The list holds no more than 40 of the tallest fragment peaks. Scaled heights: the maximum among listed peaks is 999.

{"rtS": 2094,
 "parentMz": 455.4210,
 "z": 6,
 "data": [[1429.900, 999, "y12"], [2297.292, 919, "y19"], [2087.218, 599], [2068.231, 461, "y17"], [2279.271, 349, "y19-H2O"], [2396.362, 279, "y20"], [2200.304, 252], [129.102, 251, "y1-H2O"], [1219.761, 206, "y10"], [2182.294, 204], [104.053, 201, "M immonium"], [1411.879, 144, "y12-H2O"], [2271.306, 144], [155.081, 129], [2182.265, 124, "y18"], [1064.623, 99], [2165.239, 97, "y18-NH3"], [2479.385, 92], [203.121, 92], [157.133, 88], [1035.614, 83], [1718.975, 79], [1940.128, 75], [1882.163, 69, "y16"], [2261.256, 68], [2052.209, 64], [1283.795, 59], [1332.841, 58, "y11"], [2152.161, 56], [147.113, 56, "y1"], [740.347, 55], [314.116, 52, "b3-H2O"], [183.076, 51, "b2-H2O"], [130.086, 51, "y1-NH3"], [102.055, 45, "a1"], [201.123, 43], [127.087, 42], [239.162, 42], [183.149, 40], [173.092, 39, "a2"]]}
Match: EAMVDNWRPAQPLKNRKIKASFK
Estimated probability: 90%
Modified residues: none; Monoisotopic mass: 2726.4803 Da; Mass error: +0.8 ppm; Matched intensity: 65%; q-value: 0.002; Source protein: Carbonic anhydrase 2 (Ca2, P00920); Species: Mus musculus

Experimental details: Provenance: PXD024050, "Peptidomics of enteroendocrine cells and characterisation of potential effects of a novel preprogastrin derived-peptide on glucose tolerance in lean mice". This sample is of Mus musculus origin. Digestion enzyme: none used. Acquisition instrument: Q Exactive.